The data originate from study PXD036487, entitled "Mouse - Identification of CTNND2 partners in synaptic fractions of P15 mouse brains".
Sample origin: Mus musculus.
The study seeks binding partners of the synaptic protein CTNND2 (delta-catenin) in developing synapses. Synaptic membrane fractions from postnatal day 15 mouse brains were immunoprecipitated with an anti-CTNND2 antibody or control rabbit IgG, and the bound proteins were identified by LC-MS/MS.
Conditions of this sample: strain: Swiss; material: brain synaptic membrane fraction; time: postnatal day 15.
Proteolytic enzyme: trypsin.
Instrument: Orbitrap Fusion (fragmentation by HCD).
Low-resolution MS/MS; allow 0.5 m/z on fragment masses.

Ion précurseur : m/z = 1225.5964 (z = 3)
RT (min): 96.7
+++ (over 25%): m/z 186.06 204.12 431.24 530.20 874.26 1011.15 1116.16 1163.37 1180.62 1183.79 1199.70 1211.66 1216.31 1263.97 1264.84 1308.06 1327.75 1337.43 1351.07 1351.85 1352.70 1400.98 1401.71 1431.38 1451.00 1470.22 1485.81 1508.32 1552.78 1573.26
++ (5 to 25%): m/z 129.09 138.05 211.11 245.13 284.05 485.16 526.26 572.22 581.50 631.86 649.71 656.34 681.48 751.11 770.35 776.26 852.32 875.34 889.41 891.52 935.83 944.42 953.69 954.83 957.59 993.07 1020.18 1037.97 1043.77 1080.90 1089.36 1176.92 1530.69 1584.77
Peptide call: NAMNVMNVVSSPSLATSPMYFDYQ[Deamidated]TRLPLSSPR (confidence 65%); alternatively NAMNVMN[Deamidated]VVSSPSLATSPMYFDYQTRLPLSSPR (confidence 5%); alternatively something unlisted (confidence 30%)
Fragment matches (first sequence):
186.06: b2
431.24: b4
530.20: b5
656.34: y6
852.32: b17 2+
874.26: b8
875.34: b8 iso1
957.59: b19-H2O 2+
1080.90: y18 2+
1116.16: y19 2+
1216.31: y21 2+
1264.84: y22 2+
1308.06: y23 2+
1351.85: y24 2+
1400.98: y25 2+
1451.00: y26 2+
1573.26: y28 2+